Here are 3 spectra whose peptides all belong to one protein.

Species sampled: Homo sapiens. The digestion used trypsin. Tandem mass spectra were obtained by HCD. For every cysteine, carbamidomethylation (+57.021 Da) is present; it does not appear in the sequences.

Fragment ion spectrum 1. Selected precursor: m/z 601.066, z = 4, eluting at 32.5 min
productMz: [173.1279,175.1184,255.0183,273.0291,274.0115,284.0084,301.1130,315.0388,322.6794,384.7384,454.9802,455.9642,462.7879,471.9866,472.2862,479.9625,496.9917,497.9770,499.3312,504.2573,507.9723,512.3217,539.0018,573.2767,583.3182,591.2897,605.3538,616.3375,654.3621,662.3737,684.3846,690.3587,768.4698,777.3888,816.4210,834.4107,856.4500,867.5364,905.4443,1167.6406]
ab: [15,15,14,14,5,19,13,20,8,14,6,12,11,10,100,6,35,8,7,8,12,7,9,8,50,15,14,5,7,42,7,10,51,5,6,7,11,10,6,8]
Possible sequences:
1. RSLM[Oxidation]SVSGAETVNGEVPATPVKR [very strong]
Fragment annotation: 175.1184 is y1 | 499.3312 is y4 | 768.4698 is y7 | 384.7384 is y7++ | 867.5364 is y8 | 1167.6406 is y11 | 684.3846 is y13++ | 856.4500 is y17++ | 504.2573 is b4 | 591.2897 is b5 | 690.3587 is b6 | 777.3888 is b7 | 834.4107 is b8 | 905.4443 is b9 | 573.2767 is b5-H2O | 301.1130 is internal NGE

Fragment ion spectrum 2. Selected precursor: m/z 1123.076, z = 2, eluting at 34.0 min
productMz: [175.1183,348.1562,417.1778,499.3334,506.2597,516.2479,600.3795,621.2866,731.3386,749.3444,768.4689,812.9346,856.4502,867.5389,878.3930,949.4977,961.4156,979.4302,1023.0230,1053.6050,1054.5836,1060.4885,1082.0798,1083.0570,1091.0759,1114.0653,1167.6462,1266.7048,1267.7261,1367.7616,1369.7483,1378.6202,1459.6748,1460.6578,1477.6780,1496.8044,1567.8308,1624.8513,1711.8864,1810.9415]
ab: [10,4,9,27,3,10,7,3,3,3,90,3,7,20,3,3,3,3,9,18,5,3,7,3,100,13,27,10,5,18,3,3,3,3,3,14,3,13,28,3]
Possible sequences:
1. SLM[Oxidation]SVSGAETVNGEVPATPVKR [very strong]
Fragment annotation: 175.1183 is y1 | 499.3334 is y4 | 600.3795 is y5 | 768.4689 is y7 | 867.5389 is y8 | 1053.6050 is y10 | 1167.6462 is y11 | 1266.7048 is y12 | 1367.7616 is y13 | 1496.8044 is y14 | 1567.8308 is y15 | 1624.8513 is y16 | 812.9346 is y16++ | 1711.8864 is y17 | 856.4502 is y17++ | 1810.9415 is y18 | 949.4977 is y19++ | 1023.0230 is y20++ | 348.1562 is b3 | 621.2866 is b6 | 749.3444 is b8 | 878.3930 is b9 | 979.4302 is b10 | 1378.6202 is b14 | 1477.6780 is b15 | 417.1778 is b4-H2O | 516.2479 is b5-H2O | 731.3386 is b8-H2O | 961.4156 is b10-H2O | 1060.4885 is b11-H2O | 1459.6748 is b15-H2O | 1460.6578 is b15-NH3 | 1091.0759 is precursor-CH4SO++ | 1114.0653 is precursor-H2O++

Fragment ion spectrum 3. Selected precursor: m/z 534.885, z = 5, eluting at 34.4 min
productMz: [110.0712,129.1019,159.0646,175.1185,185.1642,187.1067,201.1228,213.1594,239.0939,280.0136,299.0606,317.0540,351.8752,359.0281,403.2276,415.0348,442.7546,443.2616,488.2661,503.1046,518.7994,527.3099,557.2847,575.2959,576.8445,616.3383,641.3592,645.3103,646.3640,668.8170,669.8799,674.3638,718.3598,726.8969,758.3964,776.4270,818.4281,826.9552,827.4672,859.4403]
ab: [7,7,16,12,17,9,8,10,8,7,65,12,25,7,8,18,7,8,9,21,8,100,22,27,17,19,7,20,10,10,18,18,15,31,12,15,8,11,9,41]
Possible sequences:
1. RSLMSVSGAETVNGEVPATPVKRER [very strong]
Fragment annotation: 175.1185 is y1 | 443.2616 is y7++ | 527.3099 is y9++ | 351.8752 is y9+++ | 576.8445 is y10++ | 641.3592 is y11++ | 669.8799 is y12++ | 726.8969 is y13++ | 776.4270 is y14++ | 826.9552 is y15++ | 488.2661 is b4 | 575.2959 is b5 | 674.3638 is b6 | 518.7994 is y9-NH3++ | 557.2847 is b5-H2O | 646.3640 is a6 | 187.1067 is internal SV | 201.1228 is internal SL

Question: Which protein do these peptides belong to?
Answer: RELT-like protein 1 (RELL1, Q8IUW5).

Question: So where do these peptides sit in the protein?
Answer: RSLMSVSGAETVNGEVPATPVKR (243-265), RSLMSVSGAETVNGEVPATPVKRER (243-267), SLMSVSGAETVNGEVPATPVKR (244-265).

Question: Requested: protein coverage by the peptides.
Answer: Covered: 25 of 271 residues = 9%.